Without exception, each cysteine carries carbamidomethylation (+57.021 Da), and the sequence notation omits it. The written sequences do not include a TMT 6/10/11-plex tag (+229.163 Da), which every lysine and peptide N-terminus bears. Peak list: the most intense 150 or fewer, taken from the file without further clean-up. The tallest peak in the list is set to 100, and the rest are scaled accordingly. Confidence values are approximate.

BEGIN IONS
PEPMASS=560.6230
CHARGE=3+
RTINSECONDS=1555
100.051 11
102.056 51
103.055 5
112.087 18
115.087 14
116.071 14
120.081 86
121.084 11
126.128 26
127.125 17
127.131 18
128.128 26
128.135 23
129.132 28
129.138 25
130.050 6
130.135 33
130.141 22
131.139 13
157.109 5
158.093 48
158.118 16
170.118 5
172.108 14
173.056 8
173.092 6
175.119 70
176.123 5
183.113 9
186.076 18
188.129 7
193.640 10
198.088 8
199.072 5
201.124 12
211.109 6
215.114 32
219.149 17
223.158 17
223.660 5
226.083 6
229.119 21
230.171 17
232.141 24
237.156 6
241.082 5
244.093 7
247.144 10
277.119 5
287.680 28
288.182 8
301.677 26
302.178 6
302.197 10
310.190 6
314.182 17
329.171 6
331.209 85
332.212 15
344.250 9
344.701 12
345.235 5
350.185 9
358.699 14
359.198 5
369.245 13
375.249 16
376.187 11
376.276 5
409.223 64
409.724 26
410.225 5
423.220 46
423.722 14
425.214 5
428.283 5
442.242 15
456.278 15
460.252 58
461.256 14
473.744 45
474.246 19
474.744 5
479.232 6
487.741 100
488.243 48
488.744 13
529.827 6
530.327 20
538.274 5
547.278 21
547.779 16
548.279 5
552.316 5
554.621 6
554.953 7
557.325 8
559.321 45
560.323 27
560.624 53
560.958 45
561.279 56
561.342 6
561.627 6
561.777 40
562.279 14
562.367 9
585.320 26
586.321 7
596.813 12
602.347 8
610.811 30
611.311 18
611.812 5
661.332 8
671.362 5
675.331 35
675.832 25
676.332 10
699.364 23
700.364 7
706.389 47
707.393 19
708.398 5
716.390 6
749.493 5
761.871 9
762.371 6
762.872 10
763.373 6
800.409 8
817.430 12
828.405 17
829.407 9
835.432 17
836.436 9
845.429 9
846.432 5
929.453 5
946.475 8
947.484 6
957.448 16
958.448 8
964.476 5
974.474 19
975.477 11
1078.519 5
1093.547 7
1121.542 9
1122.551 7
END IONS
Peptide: RSENEEFVEVGR
Estimated confidence: 99%
Modifications: only the fixed ones; Chemical formula: C68[13C]4H115N20[15N]O25; Theoretical neutral mass: 1678.8478 Da; Bond coverage: 11 of 11; From protein: cAMP-dependent protein kinase type I-alpha regulatory subunit (Prkar1a, Q9DBC7); Taxon: Mus musculus; Observed mass: 1678.847 Da
Peak assignments: 102.056 = imm(E), 112.087 = imm(R-NH3), 120.081 = imm(F), 121.084 = imm(F) isotope, 126.128 = reporter, 127.125 = reporter, 127.131 = reporter, 128.128 = reporter, 128.135 = reporter, 129.132 = reporter, 129.138 = reporter, 130.135 = reporter, 130.141 = reporter, 131.139 = reporter, 157.109 = y1-H2O+, 158.093 = y1-NH3+, 175.119 = y1+, 176.123 = y1+ isotope, 193.640 = b1++, 201.124 = VE-CO internal, 211.109 = VE-H2O internal, 215.114 = y2-NH3+, 219.149 = FV-CO internal, 226.083 = EN-H2O internal, 229.119 = VE internal, 230.171 = whole tag, 232.141 = y2+, 237.156 = b2++, 244.093 = EN internal, 247.144 = FV internal, 277.119 = EF internal, 301.677 = b3++, 302.178 = b3++ isotope, 314.182 = y3-NH3+, 331.209 = y3+, 332.212 = y3+ isotope, 350.185 = b4-NH3++, 358.699 = b4++, 359.198 = b4++ isotope, 376.187 = EFV internal, 423.220 = b5++, 423.722 = b5++ isotope, 442.242 = y4-H2O+, 456.278 = b2-NH3+, 460.252 = y4+, 461.256 = y4+ isotope, 479.232 = b6-NH3++, 487.741 = b6++, 488.243 = b6++ isotope, 488.744 = b6++ 2nd isotope, 554.621 = prec-H2O+++, 554.953 = prec-NH3+++, 560.624 = prec+++, 560.958 = prec+++ isotope, 585.320 = b3-NH3+, 586.321 = b3-NH3+ isotope, 602.347 = b3+, 610.811 = b8++, 611.311 = b8++ isotope, 611.812 = b8++ 2nd isotope, 675.331 = b9++, 675.832 = b9++ isotope, 676.332 = b9++ 2nd isotope, 699.364 = b4-NH3+, 700.364 = b4-NH3+ isotope, 706.389 = y6+, 707.393 = y6+ isotope, 708.398 = y6+ 2nd isotope, 716.390 = b4+, 828.405 = b5-NH3+, 829.407 = b5-NH3+ isotope, 835.432 = y7+, 836.436 = y7+ isotope, 845.429 = b5+, 846.432 = b5+ isotope, 946.475 = a6+, 947.484 = a6+ isotope, 957.448 = b6-NH3+, 958.448 = b6-NH3+ isotope, 964.476 = y8+, 974.474 = b6+, 975.477 = b6+ isotope, 1078.519 = y9+, 1093.547 = a7+, 1121.542 = b7+, 1122.551 = b7+ isotope

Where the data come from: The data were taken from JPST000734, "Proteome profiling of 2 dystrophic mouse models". Species of origin: Mus musculus. Recorded for this sample: strain: C57BL/6 background; material: tibialis anterior muscle; health: mixed: healthy and Duchenne muscular dystrophy models; time: 16 weeks of age; multiplexed genotypes: wild type, mdx, mdx52 (3 mice each); fraction: IEF fraction 48. Proteolysis: trypsin. Data were collected with HCD fragmentation on Q Exactive.